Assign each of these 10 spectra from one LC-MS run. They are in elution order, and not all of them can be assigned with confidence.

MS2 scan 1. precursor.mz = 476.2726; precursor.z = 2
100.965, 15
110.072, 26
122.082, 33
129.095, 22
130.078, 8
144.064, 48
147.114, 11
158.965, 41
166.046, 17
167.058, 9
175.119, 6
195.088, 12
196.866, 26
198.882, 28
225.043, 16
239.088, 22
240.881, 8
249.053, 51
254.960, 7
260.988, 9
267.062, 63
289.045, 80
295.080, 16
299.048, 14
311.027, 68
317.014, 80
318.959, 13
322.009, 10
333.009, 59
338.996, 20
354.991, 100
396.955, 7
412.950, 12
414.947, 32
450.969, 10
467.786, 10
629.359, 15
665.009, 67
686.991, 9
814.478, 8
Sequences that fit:
  HGKPGVGATK (90%)
Species: Paramecium tetraurelia
Observed mass: 950.531 Da
Order not shown by the fragments: P4-T9
Annotation: y1 147.114, y7 629.359, y9 814.478, b2 195.088, Imm-H 110.072

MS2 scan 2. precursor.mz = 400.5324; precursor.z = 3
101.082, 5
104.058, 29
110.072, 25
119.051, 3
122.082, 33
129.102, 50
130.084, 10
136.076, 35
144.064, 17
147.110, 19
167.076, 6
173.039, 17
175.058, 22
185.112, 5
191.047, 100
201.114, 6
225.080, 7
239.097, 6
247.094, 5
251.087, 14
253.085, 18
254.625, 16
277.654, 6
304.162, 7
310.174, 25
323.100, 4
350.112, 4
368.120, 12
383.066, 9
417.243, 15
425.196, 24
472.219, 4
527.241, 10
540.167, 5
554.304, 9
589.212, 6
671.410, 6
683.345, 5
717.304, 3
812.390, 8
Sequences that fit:
  KQMEEHIER (90%)
Species: Paramecium tetraurelia
Observed mass: 1198.575 Da
Order not shown by the fragments: K1-Q2, E8-R9
Annotation: y2 304.162, y3 417.243, y4 554.304, y4^2+ 277.654, y5 683.345, y6 812.390, y7^2+ 472.219, y8-18^2+ 527.241, Imm-H 110.072

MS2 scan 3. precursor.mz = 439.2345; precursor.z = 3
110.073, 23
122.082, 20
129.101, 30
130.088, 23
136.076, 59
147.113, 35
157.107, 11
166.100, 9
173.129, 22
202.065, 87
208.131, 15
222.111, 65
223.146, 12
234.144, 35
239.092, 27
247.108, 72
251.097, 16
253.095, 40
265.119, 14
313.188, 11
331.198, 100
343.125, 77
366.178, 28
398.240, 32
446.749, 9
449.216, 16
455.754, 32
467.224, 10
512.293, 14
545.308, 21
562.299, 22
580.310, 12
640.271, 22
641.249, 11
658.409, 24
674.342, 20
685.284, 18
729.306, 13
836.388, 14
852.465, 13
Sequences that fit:
  EYIDHITIPSK (99%)
Species: Paramecium tetraurelia
Observed mass: 1314.682 Da
Order not shown by the fragments: E1-Y2, I6-I8
Annotation: y1 147.113, y2 234.144, y3 331.198, y3^2+ 166.100, y6 658.409, y7^2+ 398.240, y8^2+ 455.754, y9^2+ 512.293, y1-18 129.101, y1-17 130.088, y3-18 313.188, y8-18^2+ 446.749, b5-18 640.271, a2 265.119, int. IDH 366.178, int. DHIT 467.224, Imm-H 110.073, Imm-Y 136.076

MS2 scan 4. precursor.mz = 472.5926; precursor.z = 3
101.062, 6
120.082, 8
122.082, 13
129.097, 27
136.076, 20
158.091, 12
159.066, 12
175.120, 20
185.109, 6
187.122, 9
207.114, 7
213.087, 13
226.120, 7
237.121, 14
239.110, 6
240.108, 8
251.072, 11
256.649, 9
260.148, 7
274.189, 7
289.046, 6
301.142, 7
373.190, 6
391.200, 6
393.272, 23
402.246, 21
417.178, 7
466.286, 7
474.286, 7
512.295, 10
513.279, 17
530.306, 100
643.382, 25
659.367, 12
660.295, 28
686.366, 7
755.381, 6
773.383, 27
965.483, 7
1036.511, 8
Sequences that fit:
  DKFGPDLIQQVR (99%)
Observed mass: 1414.756 Da
Order not shown by the fragments: D1-F3, G4-D6
Annotation: y1 175.120, y2 274.189, y3 402.246, y4 530.306, y5 643.382, b3 391.200, b6 660.295, b7 773.383, y1-17 158.091, y4-18 512.295, y4-17 513.279, b2-18 226.120, b3-18 373.190, b7-18 755.381, int. PD 213.087, int. FGPD 417.178, Imm-F 120.082

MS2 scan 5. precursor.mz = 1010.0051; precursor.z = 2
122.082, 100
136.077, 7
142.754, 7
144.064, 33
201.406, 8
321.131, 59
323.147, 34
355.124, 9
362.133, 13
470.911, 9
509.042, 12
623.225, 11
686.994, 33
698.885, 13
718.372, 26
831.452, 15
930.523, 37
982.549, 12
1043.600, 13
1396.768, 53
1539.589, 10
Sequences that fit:
  YSEQDPQQIVLNENLTK (90%)
Species: Paramecium tetraurelia
Observed mass: 2017.996 Da
Order not shown by the fragments: Y1-D5, P6-Q8, N12-K17
Annotation: y6 718.372, y7 831.452, y8 930.523, y9 1043.600, y12 1396.768, y12^2+ 698.885, b5 623.225, b3-18 362.133, Imm-Y 136.077

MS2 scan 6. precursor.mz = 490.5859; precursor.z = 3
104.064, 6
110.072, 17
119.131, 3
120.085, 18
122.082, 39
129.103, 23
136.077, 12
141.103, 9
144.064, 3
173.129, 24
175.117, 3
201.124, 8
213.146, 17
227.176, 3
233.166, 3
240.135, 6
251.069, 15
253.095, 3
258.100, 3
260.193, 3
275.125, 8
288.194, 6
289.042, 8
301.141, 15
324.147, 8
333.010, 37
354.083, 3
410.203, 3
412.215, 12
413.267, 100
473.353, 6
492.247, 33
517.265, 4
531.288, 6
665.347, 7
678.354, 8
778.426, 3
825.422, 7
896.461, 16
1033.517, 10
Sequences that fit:
  IWHHAFFNELR (90%)
Observed mass: 1468.736 Da
Order not shown by the fragments: I1-H3, N8-L10
Annotation: y1 175.117, y4 531.288, y5 678.354, y6 825.422, y7 896.461, y8 1033.517, y8^2+ 517.265, Imm-H 110.072

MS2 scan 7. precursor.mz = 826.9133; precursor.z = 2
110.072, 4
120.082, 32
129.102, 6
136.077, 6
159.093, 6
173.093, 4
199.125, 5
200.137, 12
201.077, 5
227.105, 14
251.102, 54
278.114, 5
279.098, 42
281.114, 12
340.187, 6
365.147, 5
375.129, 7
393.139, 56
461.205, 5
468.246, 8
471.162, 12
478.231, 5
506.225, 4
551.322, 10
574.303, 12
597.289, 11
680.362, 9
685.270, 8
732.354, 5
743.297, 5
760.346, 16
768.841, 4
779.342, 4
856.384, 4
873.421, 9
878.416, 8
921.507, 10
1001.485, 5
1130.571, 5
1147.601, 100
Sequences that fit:
  DYNIPELQEYLQK (50%)
  DYNIPEIQEYLQK (50%)
Observed mass: 1651.812 Da
Annotation for the leading candidate: y4 551.322, y5 680.362, y7 921.507, y9 1147.601, y9^2+ 574.303, b2 279.098, b3 393.139, b4 506.225, y1-18 129.102, y9-17 1130.571, b3-18 375.129, a2 251.102, a3 365.147, a4 478.231, int. PE 227.105, int. YN 278.114, int. IPE 340.187, int. PELQ 468.246, int. PELQE 597.289, Imm-Y 136.077

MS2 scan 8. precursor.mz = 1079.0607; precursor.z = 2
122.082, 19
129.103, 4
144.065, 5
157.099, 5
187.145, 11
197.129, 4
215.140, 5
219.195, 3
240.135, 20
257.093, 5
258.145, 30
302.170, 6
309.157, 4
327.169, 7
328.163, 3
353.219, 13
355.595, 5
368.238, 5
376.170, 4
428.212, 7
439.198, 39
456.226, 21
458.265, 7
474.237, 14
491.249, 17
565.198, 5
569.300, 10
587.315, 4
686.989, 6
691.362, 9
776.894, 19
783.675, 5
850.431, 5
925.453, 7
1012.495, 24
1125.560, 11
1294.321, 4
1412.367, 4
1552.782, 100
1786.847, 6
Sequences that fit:
  GVTISFPTTQISSFSLSQEK (90%)
Species: Paramecium tetraurelia
Observed mass: 2156.107 Da
Order not shown by the fragments: G1-V2, I4-S5, P7-Q10, S13-F14, S15-L16, S17-K20
Annotation: y4 491.249, y6 691.362, y8 925.453, y9 1012.495, y10 1125.560, y14 1552.782, y14^2+ 776.894, y15^2+ 850.431, b2 157.099, b3 258.145, b5 458.265, b3-18 240.135, b4-18 353.219, b6-18 587.315, a2 129.103, int. TI-28 187.145, int. TI-18 197.129, int. TI 215.140, int. TIS 302.170, int. PTTQ 428.212

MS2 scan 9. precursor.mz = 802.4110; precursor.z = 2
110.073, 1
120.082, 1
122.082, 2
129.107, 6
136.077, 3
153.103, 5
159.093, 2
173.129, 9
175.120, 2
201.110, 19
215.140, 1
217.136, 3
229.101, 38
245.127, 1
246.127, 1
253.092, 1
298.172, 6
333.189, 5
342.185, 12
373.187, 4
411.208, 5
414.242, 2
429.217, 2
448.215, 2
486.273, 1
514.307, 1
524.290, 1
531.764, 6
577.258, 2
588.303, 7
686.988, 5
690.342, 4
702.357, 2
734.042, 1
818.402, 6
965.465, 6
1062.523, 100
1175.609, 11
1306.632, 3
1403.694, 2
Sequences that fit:
  SLPMLPFQIEDASR (99%)
Observed mass: 1602.807 Da
Order not shown by the fragments: S1-L2, A12-S13
Annotation: y1 175.120, y3 333.189, y4 448.215, y5 577.258, y6 690.342, y7 818.402, y8 965.465, y9 1062.523, y9^2+ 531.764, y10 1175.609, y10^2+ 588.303, y11 1306.632, y12 1403.694, y12^2+ 702.357, b3 298.172, b4 429.217, y2-17 245.127, b4-18 411.208, b5-18 524.290, a2 173.129, int. PM 229.101, int. LPM 342.185, int. PFQ 373.187, int. LPFQ 486.273, Imm-F 120.082

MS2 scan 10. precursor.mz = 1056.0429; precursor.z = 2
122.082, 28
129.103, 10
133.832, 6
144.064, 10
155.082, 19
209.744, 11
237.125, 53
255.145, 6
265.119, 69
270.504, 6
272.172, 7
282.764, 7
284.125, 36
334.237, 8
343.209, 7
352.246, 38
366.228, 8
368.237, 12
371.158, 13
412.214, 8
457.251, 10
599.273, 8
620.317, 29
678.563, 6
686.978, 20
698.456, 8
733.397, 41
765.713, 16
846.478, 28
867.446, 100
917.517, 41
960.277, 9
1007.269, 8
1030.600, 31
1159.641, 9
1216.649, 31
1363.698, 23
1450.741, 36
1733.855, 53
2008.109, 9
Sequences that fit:
  TYIPGESFGELALLYNAPR (99%)
Observed mass: 2110.071 Da
Order not shown by the fragments: T1-Y2, P4-E6, S7-F8, P18-R19
Annotation: y2 272.172, y3 343.209, y4 457.251, y5 620.317, y6 733.397, y7 846.478, y8 917.517, y9 1030.600, y10 1159.641, y11 1216.649, y13 1450.741, y16 1733.855, y16^2+ 867.446, b2 265.119, y2-17 255.145, a2 237.125, int. PG 155.082, int. PGE 284.125, int. PGES 371.158

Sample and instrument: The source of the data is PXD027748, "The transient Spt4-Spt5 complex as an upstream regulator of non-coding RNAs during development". Organism(s): Paramecium tetraurelia. Sample conditions: material: whole-cell extract; time: beginning of sexual cycle (meiosis); medium: WGP medium, then starved; extract: anti-FLAG immunoprecipitate. The proteins had been digested by trypsin. Analysis was carried out on Q Exactive.